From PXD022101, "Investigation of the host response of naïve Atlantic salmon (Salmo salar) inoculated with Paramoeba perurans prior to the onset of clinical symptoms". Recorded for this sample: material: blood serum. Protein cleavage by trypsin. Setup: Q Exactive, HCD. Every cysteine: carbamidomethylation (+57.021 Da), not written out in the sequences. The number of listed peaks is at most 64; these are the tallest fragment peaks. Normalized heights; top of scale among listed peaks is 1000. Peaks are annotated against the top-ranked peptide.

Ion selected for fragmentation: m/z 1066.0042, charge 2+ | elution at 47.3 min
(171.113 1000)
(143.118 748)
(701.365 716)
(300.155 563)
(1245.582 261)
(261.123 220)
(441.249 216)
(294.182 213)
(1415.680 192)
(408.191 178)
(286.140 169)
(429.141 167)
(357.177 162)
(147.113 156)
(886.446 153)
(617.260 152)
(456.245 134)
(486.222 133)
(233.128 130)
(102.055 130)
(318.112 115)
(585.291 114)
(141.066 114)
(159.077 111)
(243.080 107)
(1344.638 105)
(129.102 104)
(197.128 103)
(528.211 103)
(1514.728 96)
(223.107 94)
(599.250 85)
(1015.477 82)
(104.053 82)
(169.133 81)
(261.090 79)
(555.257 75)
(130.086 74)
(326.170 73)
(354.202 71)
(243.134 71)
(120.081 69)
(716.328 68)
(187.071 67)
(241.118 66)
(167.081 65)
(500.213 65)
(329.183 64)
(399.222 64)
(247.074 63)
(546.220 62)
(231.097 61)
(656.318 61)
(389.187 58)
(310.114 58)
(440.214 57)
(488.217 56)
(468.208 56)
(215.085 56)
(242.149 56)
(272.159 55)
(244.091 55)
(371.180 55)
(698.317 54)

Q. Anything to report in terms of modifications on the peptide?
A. None to report.

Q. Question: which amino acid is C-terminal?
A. Lysine (K)

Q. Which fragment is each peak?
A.
y1+ 147.113
y2+ 294.182
y3+ 441.249
y5+ 701.365
y8+ 1015.477
y11+ 1344.638
y12+ 1415.680
b2+ 171.113
b3+ 300.155
b5+ 546.220
b6+ 617.260
b7+ 716.328
b12+ 1245.582
y1-H2O+ 129.102
y1-NH3+ 130.086
b5-H2O+ 528.211
b6-H2O+ 599.250
b7-H2O+ 698.317
a2+ 143.118
a3+ 272.159
int(DA-CO) 159.077
int(DA) 187.071
int(TE) 231.097
int(PY-CO) 233.128
int(AVA) 242.149
int(EM-H2O) 243.080
int(LE) 243.134
int(MD) 247.074
int(EM) 261.090
int(PY) 261.123
int(DAV) 286.140
int(MDA) 318.112
int(DAVA) 357.177
int(PYF) 408.191
int(PYFF) 555.257
immonium E 102.055
immonium M 104.053
immonium F 120.081

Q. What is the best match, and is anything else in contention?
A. GLEMDAVAVTEEGQPYFFK
Assignment confidence: 0.99
Could also be: none close

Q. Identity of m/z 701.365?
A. It is y5+ at m/z 701.365: the last 5 residues (PYFFK), charge 1+.

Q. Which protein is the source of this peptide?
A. Hemopexin (hpxa, A0A1S3PQV6), residues 54 to 72.

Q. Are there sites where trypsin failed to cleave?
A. None.

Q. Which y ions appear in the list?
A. y1, y2, y3, y5, y8, y11 and y12.